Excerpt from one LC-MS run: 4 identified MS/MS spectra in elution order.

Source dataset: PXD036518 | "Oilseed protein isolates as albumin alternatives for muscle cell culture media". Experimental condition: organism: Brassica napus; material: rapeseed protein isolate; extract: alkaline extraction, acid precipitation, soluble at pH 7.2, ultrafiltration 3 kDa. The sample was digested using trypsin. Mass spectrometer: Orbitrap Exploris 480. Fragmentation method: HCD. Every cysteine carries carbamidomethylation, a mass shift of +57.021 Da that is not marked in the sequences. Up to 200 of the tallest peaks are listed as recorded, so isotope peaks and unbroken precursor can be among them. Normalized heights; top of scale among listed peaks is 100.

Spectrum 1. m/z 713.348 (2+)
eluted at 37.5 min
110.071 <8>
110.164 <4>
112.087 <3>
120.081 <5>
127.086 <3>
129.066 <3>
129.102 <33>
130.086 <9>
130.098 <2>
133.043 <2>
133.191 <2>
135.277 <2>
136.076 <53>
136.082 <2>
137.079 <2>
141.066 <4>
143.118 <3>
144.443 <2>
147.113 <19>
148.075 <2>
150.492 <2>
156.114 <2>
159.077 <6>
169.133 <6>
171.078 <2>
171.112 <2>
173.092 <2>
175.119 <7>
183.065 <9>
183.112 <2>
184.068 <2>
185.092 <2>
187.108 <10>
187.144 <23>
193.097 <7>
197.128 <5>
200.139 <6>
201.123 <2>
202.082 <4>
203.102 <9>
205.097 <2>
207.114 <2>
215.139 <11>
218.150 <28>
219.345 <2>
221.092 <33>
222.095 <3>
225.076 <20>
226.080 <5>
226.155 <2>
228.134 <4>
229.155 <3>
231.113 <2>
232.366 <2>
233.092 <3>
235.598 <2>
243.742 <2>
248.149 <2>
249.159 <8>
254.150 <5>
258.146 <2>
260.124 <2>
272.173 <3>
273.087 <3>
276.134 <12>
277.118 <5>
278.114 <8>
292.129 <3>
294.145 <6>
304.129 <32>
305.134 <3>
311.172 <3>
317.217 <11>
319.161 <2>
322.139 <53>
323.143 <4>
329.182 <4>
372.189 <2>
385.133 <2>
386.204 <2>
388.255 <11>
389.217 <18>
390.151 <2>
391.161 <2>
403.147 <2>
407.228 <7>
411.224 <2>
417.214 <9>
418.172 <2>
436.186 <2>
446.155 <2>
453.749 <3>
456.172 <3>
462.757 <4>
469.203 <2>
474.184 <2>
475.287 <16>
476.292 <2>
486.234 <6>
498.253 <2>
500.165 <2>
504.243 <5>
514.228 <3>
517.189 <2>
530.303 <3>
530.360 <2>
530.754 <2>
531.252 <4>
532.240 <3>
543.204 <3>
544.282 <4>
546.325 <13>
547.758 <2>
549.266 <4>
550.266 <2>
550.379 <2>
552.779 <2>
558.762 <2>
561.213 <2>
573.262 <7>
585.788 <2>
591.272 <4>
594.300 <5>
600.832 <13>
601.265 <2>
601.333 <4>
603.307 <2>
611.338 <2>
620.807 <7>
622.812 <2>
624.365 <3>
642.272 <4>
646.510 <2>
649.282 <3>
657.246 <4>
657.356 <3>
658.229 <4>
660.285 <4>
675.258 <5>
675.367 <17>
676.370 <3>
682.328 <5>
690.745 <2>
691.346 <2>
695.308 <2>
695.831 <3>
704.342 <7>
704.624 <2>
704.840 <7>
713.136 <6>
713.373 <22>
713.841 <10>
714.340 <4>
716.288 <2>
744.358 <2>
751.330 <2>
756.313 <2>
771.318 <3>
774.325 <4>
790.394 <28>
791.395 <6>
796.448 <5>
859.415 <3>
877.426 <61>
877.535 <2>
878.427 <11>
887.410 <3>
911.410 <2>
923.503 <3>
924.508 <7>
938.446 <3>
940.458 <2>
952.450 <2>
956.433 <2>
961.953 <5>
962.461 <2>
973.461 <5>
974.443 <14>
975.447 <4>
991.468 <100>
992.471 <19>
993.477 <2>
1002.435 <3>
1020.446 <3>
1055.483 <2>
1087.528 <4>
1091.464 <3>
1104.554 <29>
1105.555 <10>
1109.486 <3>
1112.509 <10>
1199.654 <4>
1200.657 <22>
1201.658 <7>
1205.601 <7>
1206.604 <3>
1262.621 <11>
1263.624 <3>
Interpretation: YGTLNSDEASAVAK
ID confidence: firm, 99%
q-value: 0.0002
Annotated peaks:
m/z 147.113: y1
m/z 218.150: y2
m/z 317.217: y3
m/z 388.255: y4
m/z 475.287: y5
m/z 546.325: y6
m/z 675.367: y7
m/z 790.394: y8
m/z 877.426: y9
m/z 991.468: y10
m/z 1104.554: y11
m/z 552.779: y11^2
m/z 1205.601: y12
m/z 603.307: y12^2
m/z 1262.621: y13
m/z 221.092: b2
m/z 322.139: b3
m/z 549.266: b5
m/z 751.330: b7
m/z 129.102: y1-H2O
m/z 130.086: y1-NH3
m/z 200.139: y2-H2O
m/z 201.123: y2-NH3
m/z 657.356: y7-H2O
m/z 329.182: y7-H2O^2
m/z 859.415: y9-H2O
m/z 973.461: y10-H2O
m/z 974.443: y10-NH3
m/z 1087.528: y11-NH3
m/z 594.300: y12-H2O^2
m/z 622.812: y13-H2O^2
m/z 304.129: b3-H2O
m/z 417.214: b4-H2O
m/z 531.252: b5-H2O
m/z 532.240: b5-NH3
m/z 1091.464: b11-H2O
m/z 193.097: a2
m/z 294.145: a3
m/z 704.342: prec-H2O^2
m/z 141.066: internal-GT-H2O
m/z 143.118: internal-AV-CO
m/z 159.077: internal-GT
m/z 171.112: internal-AV
m/z 187.144: internal-TL-CO
m/z 197.128: internal-TL-H2O
m/z 202.082: internal-NS
m/z 215.139: internal-TL
m/z 228.134: internal-LN
m/z 258.146: internal-SAV
m/z 386.204: internal-GTLN
m/z 403.147: internal-SDEA
m/z 446.155: internal-NSDE
m/z 136.076: Y immonium
m/z 137.079: Y immonium isotope
m/z 222.095: b2 isotope
m/z 305.134: b3-H2O isotope
m/z 323.143: b3 isotope
m/z 476.292: y5 isotope
m/z 550.266: b5 isotope
m/z 676.370: y7 isotope
m/z 704.840: prec-H2O^2 isotope
m/z 791.395: y8 isotope
m/z 878.427: y9 isotope
m/z 975.447: y10-NH3 isotope
m/z 992.471: y10 isotope
m/z 993.477: y10 2nd isotope
m/z 1105.555: y11 isotope
m/z 1206.604: y12 isotope
m/z 1263.624: y13 isotope

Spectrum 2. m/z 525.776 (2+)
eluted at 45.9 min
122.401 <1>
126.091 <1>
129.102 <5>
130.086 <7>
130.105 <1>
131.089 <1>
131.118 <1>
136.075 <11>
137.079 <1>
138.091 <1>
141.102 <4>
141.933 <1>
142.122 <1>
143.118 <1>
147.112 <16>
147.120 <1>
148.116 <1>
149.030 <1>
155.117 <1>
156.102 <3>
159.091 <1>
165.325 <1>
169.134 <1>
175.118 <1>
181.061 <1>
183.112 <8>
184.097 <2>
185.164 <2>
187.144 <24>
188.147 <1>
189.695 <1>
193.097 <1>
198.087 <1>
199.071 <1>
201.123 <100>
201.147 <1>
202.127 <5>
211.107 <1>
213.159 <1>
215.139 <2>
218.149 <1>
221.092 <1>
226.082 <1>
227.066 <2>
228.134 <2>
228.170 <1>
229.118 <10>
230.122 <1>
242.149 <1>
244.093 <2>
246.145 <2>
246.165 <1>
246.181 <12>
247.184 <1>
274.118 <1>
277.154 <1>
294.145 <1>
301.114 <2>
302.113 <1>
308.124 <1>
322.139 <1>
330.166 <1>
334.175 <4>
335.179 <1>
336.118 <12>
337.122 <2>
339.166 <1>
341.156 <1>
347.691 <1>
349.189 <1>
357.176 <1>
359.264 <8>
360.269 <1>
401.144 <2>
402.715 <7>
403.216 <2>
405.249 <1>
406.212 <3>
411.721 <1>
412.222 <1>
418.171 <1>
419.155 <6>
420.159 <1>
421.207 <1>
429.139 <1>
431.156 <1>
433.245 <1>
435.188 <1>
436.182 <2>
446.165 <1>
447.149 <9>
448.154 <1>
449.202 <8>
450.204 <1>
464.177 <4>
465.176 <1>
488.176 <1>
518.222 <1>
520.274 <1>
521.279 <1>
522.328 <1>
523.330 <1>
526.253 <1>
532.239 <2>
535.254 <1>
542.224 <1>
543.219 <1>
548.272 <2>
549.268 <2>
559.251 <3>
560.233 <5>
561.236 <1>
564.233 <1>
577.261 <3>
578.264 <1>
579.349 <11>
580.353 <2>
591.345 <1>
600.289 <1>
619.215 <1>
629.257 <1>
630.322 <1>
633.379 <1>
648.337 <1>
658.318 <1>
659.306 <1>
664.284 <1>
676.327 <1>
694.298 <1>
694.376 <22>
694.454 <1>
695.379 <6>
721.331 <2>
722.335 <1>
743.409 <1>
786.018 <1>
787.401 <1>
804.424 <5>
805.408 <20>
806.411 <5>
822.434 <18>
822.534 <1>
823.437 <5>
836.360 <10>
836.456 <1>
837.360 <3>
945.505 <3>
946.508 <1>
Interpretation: DLQDGYLVK
ID confidence: firm, 99%
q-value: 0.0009
Annotated peaks:
m/z 147.112: y1
m/z 246.181: y2
m/z 359.264: y3
m/z 522.328: y4
m/z 579.349: y5
m/z 694.376: y6
m/z 347.691: y6^2
m/z 822.434: y7
m/z 411.721: y7^2
m/z 229.118: b2
m/z 357.176: b3
m/z 129.102: y1-H2O
m/z 130.086: y1-NH3
m/z 228.170: y2-H2O
m/z 804.424: y7-H2O
m/z 805.408: y7-NH3
m/z 402.715: y7-H2O^2
m/z 211.107: b2-H2O
m/z 339.166: b3-H2O
m/z 201.123: a2
m/z 185.164: internal-LV-CO
m/z 193.097: internal-GY-CO
m/z 213.159: internal-LV
m/z 221.092: internal-GY
m/z 242.149: internal-LQ
m/z 244.093: internal-QD
m/z 277.154: internal-YL
m/z 301.114: internal-QDG
m/z 334.175: internal-GYL
m/z 336.118: internal-DGY
m/z 433.245: internal-GYLV
m/z 449.202: internal-DGYL
m/z 464.177: internal-QDGY
m/z 136.075: Y immonium
m/z 130.105: y1-H2O isotope
m/z 131.089: y1-NH3 isotope
m/z 137.079: Y immonium isotope
m/z 148.116: y1 isotope
m/z 202.127: a2 isotope
m/z 230.122: b2 isotope
m/z 247.184: y2 isotope
m/z 335.179: internal-GYL isotope
m/z 337.122: internal-DGY isotope
m/z 360.269: y3 isotope
m/z 403.216: y7-H2O^2 isotope
m/z 412.222: y7^2 isotope
m/z 450.204: internal-DGYL isotope
m/z 465.176: internal-QDGY isotope
m/z 523.330: y4 isotope
m/z 580.353: y5 isotope
m/z 695.379: y6 isotope
m/z 806.411: y7-NH3 isotope
m/z 823.437: y7 isotope
Likely also present: TIDWEGMAK/2 at m/z 525.75, with b2 215.139, y2 218.149, b3 330.166, y3 349.189, y4 406.212, y5 535.254, y6 721.331, y7 836.360

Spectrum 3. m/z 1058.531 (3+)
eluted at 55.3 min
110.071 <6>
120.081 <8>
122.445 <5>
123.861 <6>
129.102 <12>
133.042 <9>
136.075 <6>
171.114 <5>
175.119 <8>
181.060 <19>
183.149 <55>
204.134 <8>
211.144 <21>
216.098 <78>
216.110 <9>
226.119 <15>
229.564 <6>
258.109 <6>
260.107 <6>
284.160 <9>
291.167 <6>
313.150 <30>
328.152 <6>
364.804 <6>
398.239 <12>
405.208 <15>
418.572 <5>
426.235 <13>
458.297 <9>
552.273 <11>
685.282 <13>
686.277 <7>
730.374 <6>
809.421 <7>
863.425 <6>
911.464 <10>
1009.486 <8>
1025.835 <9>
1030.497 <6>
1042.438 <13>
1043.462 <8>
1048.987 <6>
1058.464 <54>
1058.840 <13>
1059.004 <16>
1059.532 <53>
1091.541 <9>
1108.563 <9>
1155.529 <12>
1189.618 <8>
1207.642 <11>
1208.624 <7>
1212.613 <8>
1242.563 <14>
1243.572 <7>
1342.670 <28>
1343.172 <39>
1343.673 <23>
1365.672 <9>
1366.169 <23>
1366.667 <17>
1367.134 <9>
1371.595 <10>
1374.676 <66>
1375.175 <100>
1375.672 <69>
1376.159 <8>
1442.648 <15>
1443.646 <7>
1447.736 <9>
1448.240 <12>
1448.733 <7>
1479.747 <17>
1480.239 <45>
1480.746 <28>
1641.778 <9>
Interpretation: SQPIPTENNEPVKVVVAESLDEM[Oxidation]VFNSGK
ID confidence: good, 90%
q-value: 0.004
Annotated peaks:
m/z 204.134: y2
m/z 291.167: y3
m/z 405.208: y4
m/z 552.273: y5
m/z 1042.438: y9
m/z 1155.529: y10
m/z 1242.563: y11
m/z 1371.595: y12
m/z 1442.648: y13
m/z 1374.676: y25^2
m/z 1479.747: y27^2
m/z 216.098: b2
m/z 313.150: b3
m/z 426.235: b4
m/z 129.102: y1-H2O
m/z 863.425: y8-CH4SO
m/z 1091.541: y10-CH4SO
m/z 1342.670: y25-CH4SO^2
m/z 1365.672: y25-H2O^2
m/z 1366.169: y25-NH3^2
m/z 1447.736: y27-CH4SO^2
m/z 398.239: a4
m/z 171.114: internal-VA
m/z 183.149: internal-PI-CO
m/z 211.144: internal-PI
m/z 226.119: internal-QP
m/z 328.152: internal-PTE
m/z 685.282: internal-PTENNE
m/z 120.081: F immonium
m/z 1243.572: y11 isotope
m/z 1343.172: y25-CH4SO^2 isotope
m/z 1343.673: y25-CH4SO^2 2nd isotope
m/z 1366.667: y25-NH3^2 isotope
m/z 1375.175: y25^2 isotope
m/z 1375.672: y25^2 2nd isotope
m/z 1443.646: y13 isotope
m/z 1448.240: y27-CH4SO^2 isotope
m/z 1448.733: y27-CH4SO^2 2nd isotope
m/z 1480.239: y27^2 isotope
m/z 1480.746: y27^2 2nd isotope

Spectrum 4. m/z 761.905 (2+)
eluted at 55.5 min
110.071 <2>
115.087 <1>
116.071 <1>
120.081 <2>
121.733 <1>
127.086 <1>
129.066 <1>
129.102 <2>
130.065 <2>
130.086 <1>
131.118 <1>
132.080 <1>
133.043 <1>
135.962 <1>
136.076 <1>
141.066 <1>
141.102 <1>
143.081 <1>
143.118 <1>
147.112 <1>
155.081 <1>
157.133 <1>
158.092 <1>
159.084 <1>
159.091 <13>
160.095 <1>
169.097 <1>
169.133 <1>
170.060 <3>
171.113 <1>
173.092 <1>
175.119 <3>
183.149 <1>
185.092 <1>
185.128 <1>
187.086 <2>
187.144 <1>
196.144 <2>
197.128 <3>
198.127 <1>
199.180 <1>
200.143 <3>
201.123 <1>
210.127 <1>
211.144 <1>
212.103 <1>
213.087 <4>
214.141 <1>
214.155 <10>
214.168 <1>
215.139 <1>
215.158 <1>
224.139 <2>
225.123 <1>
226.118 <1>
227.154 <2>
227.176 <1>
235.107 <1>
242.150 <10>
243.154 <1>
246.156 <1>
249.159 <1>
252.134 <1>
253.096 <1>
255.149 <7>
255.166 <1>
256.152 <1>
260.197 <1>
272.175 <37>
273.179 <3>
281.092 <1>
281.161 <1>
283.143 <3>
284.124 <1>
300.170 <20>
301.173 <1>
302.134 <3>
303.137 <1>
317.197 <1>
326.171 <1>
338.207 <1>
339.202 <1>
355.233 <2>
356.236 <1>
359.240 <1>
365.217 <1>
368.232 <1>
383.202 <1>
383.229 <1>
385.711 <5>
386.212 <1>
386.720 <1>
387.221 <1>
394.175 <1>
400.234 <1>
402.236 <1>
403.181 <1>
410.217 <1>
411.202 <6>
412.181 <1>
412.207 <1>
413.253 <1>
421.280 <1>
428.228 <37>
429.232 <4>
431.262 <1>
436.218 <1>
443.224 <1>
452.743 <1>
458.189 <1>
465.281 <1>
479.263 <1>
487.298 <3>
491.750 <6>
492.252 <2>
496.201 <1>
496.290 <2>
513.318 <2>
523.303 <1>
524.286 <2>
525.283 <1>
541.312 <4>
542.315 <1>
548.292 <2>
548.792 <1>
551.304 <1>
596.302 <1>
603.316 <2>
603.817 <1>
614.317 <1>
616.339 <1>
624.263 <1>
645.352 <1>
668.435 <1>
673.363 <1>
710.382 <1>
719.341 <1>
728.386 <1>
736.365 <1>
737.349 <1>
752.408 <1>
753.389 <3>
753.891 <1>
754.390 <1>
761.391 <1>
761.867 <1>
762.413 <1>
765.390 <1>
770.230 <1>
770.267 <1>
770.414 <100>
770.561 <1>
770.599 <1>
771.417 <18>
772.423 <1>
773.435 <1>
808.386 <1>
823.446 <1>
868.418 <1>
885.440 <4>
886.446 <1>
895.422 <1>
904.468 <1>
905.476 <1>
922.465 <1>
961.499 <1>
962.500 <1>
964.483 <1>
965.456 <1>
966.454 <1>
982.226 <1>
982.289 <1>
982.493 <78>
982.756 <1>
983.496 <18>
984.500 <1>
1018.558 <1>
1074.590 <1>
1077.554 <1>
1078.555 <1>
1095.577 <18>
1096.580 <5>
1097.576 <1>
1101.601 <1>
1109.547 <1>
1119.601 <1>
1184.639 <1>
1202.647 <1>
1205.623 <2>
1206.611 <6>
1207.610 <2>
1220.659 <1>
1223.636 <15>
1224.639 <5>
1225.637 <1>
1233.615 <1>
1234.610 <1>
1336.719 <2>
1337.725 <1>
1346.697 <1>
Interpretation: WIQLPDPGEQLAR
ID confidence: firm, 99%
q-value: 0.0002
Annotated peaks:
m/z 175.119: y1
m/z 246.156: y2
m/z 359.240: y3
m/z 487.298: y4
m/z 616.339: y5
m/z 673.363: y6
m/z 770.414: y7
m/z 385.711: y7^2
m/z 885.440: y8
m/z 443.224: y8^2
m/z 982.493: y9
m/z 491.750: y9^2
m/z 1095.577: y10
m/z 548.292: y10^2
m/z 1223.636: y11
m/z 1336.719: y12
m/z 300.170: b2
m/z 428.228: b3
m/z 541.312: b4
m/z 753.389: b6
m/z 158.092: y1-NH3
m/z 752.408: y7-H2O
m/z 868.418: y8-NH3
m/z 964.483: y9-H2O
m/z 1078.555: y10-NH3
m/z 1205.623: y11-H2O
m/z 1206.611: y11-NH3
m/z 603.316: y11-H2O^2
m/z 410.217: b3-H2O
m/z 411.202: b3-NH3
m/z 523.303: b4-H2O
m/z 524.286: b4-NH3
m/z 736.365: b6-NH3
m/z 272.175: a2
m/z 400.234: a3
m/z 513.318: a4
m/z 127.086: internal-PG-CO
m/z 155.081: internal-PG
m/z 157.133: internal-LA-CO
m/z 183.149: internal-LP-CO
m/z 185.092: internal-PD-CO
m/z 185.128: internal-LA
m/z 211.144: internal-LP
m/z 213.087: internal-PD
m/z 214.155: internal-IQ-CO
m/z 242.150: internal-IQ
m/z 284.124: internal-PGE
m/z 326.171: internal-LPD
m/z 339.202: internal-QLP
m/z 355.233: internal-IQL
m/z 412.181: internal-PGEQ
m/z 496.201: internal-PDPGE
m/z 596.302: internal-PGEQLA
m/z 624.263: internal-PDPGEQ
m/z 159.091: W immonium
m/z 160.095: W immonium isotope
m/z 215.158: internal-IQ-CO isotope
m/z 243.154: internal-IQ isotope
m/z 273.179: a2 isotope
m/z 301.173: b2 isotope
m/z 356.236: internal-IQL isotope
m/z 386.212: y7^2 isotope
m/z 412.207: b3-NH3 isotope
m/z 429.232: b3 isotope
m/z 492.252: y9^2 isotope
m/z 542.315: b4 isotope
m/z 548.792: y10^2 isotope
m/z 603.817: y11-H2O^2 isotope
m/z 754.390: b6 isotope
m/z 771.417: y7 isotope
m/z 772.423: y7 2nd isotope
m/z 886.446: y8 isotope
m/z 983.496: y9 isotope
m/z 984.500: y9 2nd isotope
m/z 1096.580: y10 isotope
m/z 1097.576: y10 2nd isotope
m/z 1207.610: y11-NH3 isotope
m/z 1224.639: y11 isotope
m/z 1225.637: y11 2nd isotope
m/z 1337.725: y12 isotope